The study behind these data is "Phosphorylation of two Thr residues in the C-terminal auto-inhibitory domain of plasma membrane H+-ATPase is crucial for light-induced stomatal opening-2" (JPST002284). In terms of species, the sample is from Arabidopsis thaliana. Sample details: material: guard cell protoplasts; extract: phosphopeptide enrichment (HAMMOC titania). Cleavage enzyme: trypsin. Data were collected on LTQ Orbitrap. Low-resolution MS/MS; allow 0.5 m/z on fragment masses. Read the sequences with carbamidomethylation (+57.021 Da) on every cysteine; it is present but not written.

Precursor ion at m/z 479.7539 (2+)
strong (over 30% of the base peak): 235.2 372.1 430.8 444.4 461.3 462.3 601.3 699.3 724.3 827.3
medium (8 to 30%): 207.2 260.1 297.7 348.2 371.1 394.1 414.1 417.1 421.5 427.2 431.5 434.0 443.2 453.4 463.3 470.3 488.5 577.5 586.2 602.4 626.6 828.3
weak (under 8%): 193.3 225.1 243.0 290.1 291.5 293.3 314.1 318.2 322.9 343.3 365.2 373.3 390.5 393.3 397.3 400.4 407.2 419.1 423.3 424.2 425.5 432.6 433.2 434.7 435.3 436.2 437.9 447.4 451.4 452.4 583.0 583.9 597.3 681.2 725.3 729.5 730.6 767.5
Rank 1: SFS[Phospho]IALKL
Chance of being right: 0.90
Alternative assignments: n/a
Formula: C42H72N9O14P | Precursor error: -0.4 ppm | Bond coverage: 5 of 7 | Neutral mass: 957.493 Da | Residues the ladder does not order: S1-F2, S3-I4
Fragment annotation:
m/z 207.2: a2
m/z 235.2: b2
m/z 260.1: y2
m/z 417.1: b4-H3PO4
m/z 427.2: y4-NH3 or y7-H2O++
m/z 430.8: prec-H3PO4++
m/z 444.4: y4
m/z 488.5: b5-H3PO4
m/z 586.2: b5
m/z 601.3: b6-H3PO4
m/z 602.4: b6-H3PO4 isotope
m/z 626.6: y6-H3PO4
m/z 681.2: b6-H2O
m/z 699.3: b6
m/z 724.3: y6
m/z 725.3: y6 isotope
m/z 729.5: b7-H3PO4
m/z 730.6: b7-H3PO4 isotope
m/z 827.3: b7
m/z 828.3: b7 isotope